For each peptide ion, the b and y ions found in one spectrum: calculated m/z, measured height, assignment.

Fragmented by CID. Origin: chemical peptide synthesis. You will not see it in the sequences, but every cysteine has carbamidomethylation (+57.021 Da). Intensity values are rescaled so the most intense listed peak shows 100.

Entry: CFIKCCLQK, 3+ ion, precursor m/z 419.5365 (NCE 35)
138.089 = 1 "y2^2"
147.113 = 9 "y1"
194.631 = 1 "y3^2"
275.146 = 4 "b4^2"
275.171 = 4 "y2"
308.106 = 13 "b2"
354.662 = 8 "y5^2"
355.162 = 8 "b5^2"
388.255 = 13 "y3"
418.710 = 1 "y6^2"
435.177 = 4 "b6^2"
475.252 = 100 "y7^2"
491.719 = 4 "b7^2"
548.786 = 24 "y8^2"
549.285 = 19 "b4"
555.748 = 9 "b8^2"
708.317 = 9 "y5"
709.316 = 7 "b5"
836.412 = 1 "y6"
869.347 = 1 "b6"
982.431 = 2 "b7"

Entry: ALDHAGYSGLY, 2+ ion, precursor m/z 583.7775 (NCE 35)
182.081 = 24 "y1"
185.128 = 1 "b2"
283.140 = 1 "b6^2"
295.165 = 6 "y2"
300.155 = 1 "b3"
352.187 = 4 "y3"
408.188 = 1 "b8^2"
436.698 = 14 "b9^2"
437.214 = 14 "b4"
439.219 = 10 "y4"
491.717 = 1 "y9^2"
493.241 = 64 "b10^2"
508.251 = 3 "b5"
548.259 = 1 "y10^2"
565.273 = 9 "b6"
602.282 = 2 "y5"
659.304 = 1 "y6"
728.336 = 21 "b7"
730.341 = 2 "y7"
815.368 = 12 "b8"
867.400 = 1 "y8"
872.390 = 36 "b9"
982.427 = 4 "y9"
985.474 = 100 "b10"
1095.510 = 1 "y10"

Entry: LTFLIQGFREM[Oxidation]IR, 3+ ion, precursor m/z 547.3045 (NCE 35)
175.119 = 1 "y1"
215.139 = 7 "b2"
218.123 = 1 "y3^2"
288.203 = 1 "y2"
360.695 = 1 "y5^2"
362.207 = 2 "b3"
434.229 = 2 "y6^2"
435.238 = 1 "y3"
462.740 = 5 "y7^2"
475.292 = 3 "b4"
526.769 = 12 "y8^2"
538.816 = 3 "b9^2"
564.281 = 1 "y4"
588.376 = 1 "b5"
603.338 = 1 "b10^2"
639.853 = 18 "y10^2"
676.855 = 1 "b11^2"
713.387 = 100 "y11^2"
716.434 = 1 "b6"
720.382 = 1 "y5"
733.397 = 1 "b12^2"
763.911 = 6 "y12^2"
773.456 = 1 "b7"
867.451 = 1 "y6"
920.524 = 1 "b8"

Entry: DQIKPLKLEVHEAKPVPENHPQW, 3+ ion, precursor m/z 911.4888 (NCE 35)
284.137 = 1 "y4^2"
333.156 = 1 "y2"
341.159 = 1 "y5^2"
348.208 = 1 "b6^2"
357.177 = 8 "b3"
405.680 = 1 "y6^2"
412.255 = 1 "b7^2"
430.208 = 22 "y3"
454.206 = 1 "y7^2"
485.272 = 1 "b4"
503.741 = 1 "y8^2"
533.319 = 1 "b9^2"
552.267 = 1 "y9^2"
567.267 = 3 "y4"
582.325 = 1 "b5"
616.315 = 3 "y10^2"
651.382 = 8 "b11^2"
651.833 = 6 "y11^2"
681.310 = 15 "y5"
695.409 = 3 "b6"
715.904 = 22 "b12^2"
716.354 = 22 "y12^2"
751.422 = 44 "b13^2"
784.884 = 7 "y13^2"
810.353 = 2 "y6"
815.470 = 84 "b14^2"
823.504 = 2 "b7"
834.418 = 16 "y14^2"
863.996 = 3 "b15^2"
913.530 = 1 "b16^2"
936.588 = 3 "b8"
955.481 = 4 "y16^2"
962.057 = 1 "b17^2"
1006.474 = 2 "y8"
1019.529 = 6 "y17^2"
1026.578 = 15 "b18^2"
1065.630 = 11 "b9"
1076.071 = 6 "y18^2"
1083.599 = 7 "b19^2"
1103.527 = 97 "y9"
1124.597 = 100 "y19^2"
1152.129 = 82 "b20^2"
1164.699 = 8 "b10"
1188.645 = 20 "y20^2"
1200.655 = 1 "b21^2"
1231.622 = 11 "y10"
1245.187 = 9 "y21^2"
1264.685 = 1 "b22^2"
1301.758 = 6 "b11"
1302.659 = 14 "y11"
1430.800 = 4 "b12"
1431.702 = 6 "y12"
1501.837 = 2 "b13"
1568.760 = 3 "y13"
1629.932 = 1 "b14"
1667.829 = 1 "y14"
1796.871 = 1 "y15"
1826.053 = 1 "b16"
1909.956 = 1 "y16"

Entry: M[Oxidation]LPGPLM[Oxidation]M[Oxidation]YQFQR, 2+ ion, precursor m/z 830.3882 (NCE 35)
261.127 = 1 "b2"
303.178 = 1 "y2"
358.180 = 1 "b3"
415.201 = 1 "b4"
450.246 = 1 "y3"
512.254 = 1 "b5"
518.223 = 1 "y7^2"
574.765 = 1 "y8^2"
578.305 = 1 "y4"
623.291 = 1 "y9^2"
625.338 = 1 "b6"
651.802 = 1 "y10^2"
700.328 = 100 "y11^2"
741.368 = 2 "y5"
756.871 = 2 "y12^2"
772.373 = 1 "b7"
888.403 = 2 "y6"
1035.439 = 2 "y7"
1082.472 = 1 "b9"
1148.523 = 1 "y8"
1210.531 = 1 "b10"
1245.575 = 2 "y9"
1302.597 = 2 "y10"
1399.650 = 7 "y11"
1485.657 = 1 "b12"
1512.734 = 1 "y12"

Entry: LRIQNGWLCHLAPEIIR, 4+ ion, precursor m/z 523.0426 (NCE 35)
175.119 = 2 "y1"
201.147 = 2 "y3^2"
256.171 = 3 "b4^2"
270.192 = 3 "b2"
288.203 = 5 "y2"
313.193 = 3 "b5^2"
314.195 = 80 "y5^2"
341.703 = 10 "b6^2"
370.203 = 1 "y9^3"
383.277 = 2 "b3"
401.287 = 10 "y3"
406.255 = 2 "y7^2"
407.897 = 7 "y10^3"
426.889 = 9 "b10^3"
434.743 = 44 "b7^2"
464.584 = 12 "b11^3"
469.924 = 18 "y11^3"
474.785 = 8 "y8^2"
488.263 = 20 "b12^3"
488.931 = 16 "y12^3"
491.285 = 13 "b8^2"
511.335 = 16 "b4"
526.945 = 3 "y13^3"
530.330 = 6 "y4"
554.800 = 20 "y9^2"
563.628 = 1 "b14^3"
569.631 = 1 "y14^3"
571.300 = 1 "b9^2"
601.323 = 3 "b15^3"
607.326 = 2 "y15^3"
611.342 = 100 "y10^2"
625.378 = 4 "b5"
627.382 = 42 "y5"
639.830 = 3 "b10^2"
682.399 = 8 "b6"
696.372 = 11 "b11^2"
698.420 = 6 "y6"
704.382 = 17 "y11^2"
731.890 = 46 "b12^2"
732.893 = 27 "y12^2"
780.417 = 1 "b13^2"
789.914 = 5 "y13^2"
811.504 = 1 "y7"
844.938 = 4 "b14^2"
868.479 = 2 "b7"
901.480 = 1 "b15^2"
910.485 = 1 "y15^2"
948.562 = 1 "y8"
958.022 = 1 "b16^2"
981.563 = 1 "b8"
988.536 = 1 "y16^2"
1108.593 = 1 "y9"

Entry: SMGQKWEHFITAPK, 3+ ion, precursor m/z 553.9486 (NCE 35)
219.080 = 6 "b2"
244.166 = 8 "y2"
265.171 = 1 "y5^2"
266.631 = 1 "b5^2"
276.101 = 1 "b3"
315.203 = 2 "y3"
338.705 = 1 "y6^2"
359.671 = 1 "b6^2"
404.160 = 2 "b4"
407.235 = 11 "y7^2"
416.250 = 7 "y4"
424.192 = 1 "b7^2"
471.756 = 2 "y8^2"
492.721 = 26 "b8^2"
529.334 = 17 "y5"
532.255 = 4 "b5"
564.795 = 3 "y9^2"
566.256 = 10 "b9^2"
622.798 = 5 "b10^2"
628.843 = 12 "y10^2"
676.403 = 22 "y6"
692.872 = 3 "y11^2"
708.840 = 20 "b12^2"
718.334 = 2 "b6"
721.383 = 100 "y12^2"
757.366 = 5 "b13^2"
786.903 = 4 "y13^2"
813.462 = 5 "y7"
847.377 = 5 "b7"
942.504 = 3 "y8"
984.436 = 2 "b8"
1128.584 = 2 "y9"
1131.504 = 1 "b9"
1244.588 = 1 "b10"
1256.679 = 1 "y10"

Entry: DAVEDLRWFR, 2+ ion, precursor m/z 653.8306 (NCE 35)
187.071 = 1 "b2"
286.140 = 2 "b3"
322.187 = 3 "y2"
389.230 = 72 "y5^2"
400.201 = 1 "b7^2"
415.182 = 1 "b4"
446.743 = 11 "y6^2"
493.241 = 1 "b8^2"
508.267 = 14 "y3"
511.264 = 2 "y7^2"
530.209 = 1 "b5"
560.799 = 4 "y8^2"
566.775 = 1 "b9^2"
596.317 = 100 "y9^2"
643.293 = 1 "b6"
664.368 = 1 "y4"
777.452 = 3 "y5"
799.394 = 5 "b7"
892.479 = 1 "y6"
985.474 = 2 "b8"
1021.521 = 1 "y7"
1120.590 = 1 "y8"
1132.542 = 8 "b9"

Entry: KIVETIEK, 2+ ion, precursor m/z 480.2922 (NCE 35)
147.113 = 3 "y1"
235.652 = 1 "b4^2"
242.186 = 5 "b2"
276.155 = 4 "y2"
286.176 = 1 "b5^2"
310.169 = 1 "y5^2"
341.255 = 3 "b3"
359.703 = 1 "y6^2"
389.239 = 2 "y3"
407.239 = 1 "b7^2"
416.245 = 6 "y7^2"
470.297 = 4 "b4"
490.287 = 10 "y4"
571.345 = 1 "b5"
619.330 = 15 "y5"
684.429 = 6 "b6"
718.398 = 100 "y6"
813.472 = 13 "b7"
831.482 = 82 "y7"

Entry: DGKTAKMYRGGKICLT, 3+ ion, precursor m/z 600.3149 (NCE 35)
173.056 = 1 "b2"
201.603 = 1 "b4^2"
233.150 = 2 "y2"
237.121 = 1 "b5^2"
301.151 = 5 "b3"
301.169 = 5 "b6^2"
317.683 = 1 "y5^2"
346.194 = 1 "y6^2"
366.689 = 3 "b7^2"
393.180 = 4 "y3"
402.198 = 8 "b4"
448.221 = 1 "b8^2"
452.755 = 2 "y8^2"
473.235 = 8 "b5"
506.264 = 3 "y4"
534.287 = 12 "y9^2"
554.782 = 35 "b10^2"
583.293 = 11 "b11^2"
599.807 = 1 "y10^2"
601.330 = 2 "b6"
634.359 = 4 "y5"
647.340 = 15 "b12^2"
663.855 = 15 "y11^2"
691.381 = 25 "y6"
699.373 = 37 "y12^2"
703.882 = 22 "b13^2"
732.371 = 5 "b7"
748.402 = 6 "y7"
749.897 = 100 "y13^2"
783.898 = 27 "b14^2"
813.945 = 3 "y14^2"
840.440 = 13 "b15^2"
842.455 = 1 "y15^2"
895.434 = 1 "b8"
904.503 = 1 "y8"
1051.535 = 1 "b9"
1067.567 = 2 "y9"
1108.557 = 1 "b10"
1165.578 = 1 "b11"
1198.607 = 2 "y10"
1293.673 = 1 "b12"
1326.702 = 1 "y11"
1397.739 = 1 "y12"
1406.757 = 1 "b13"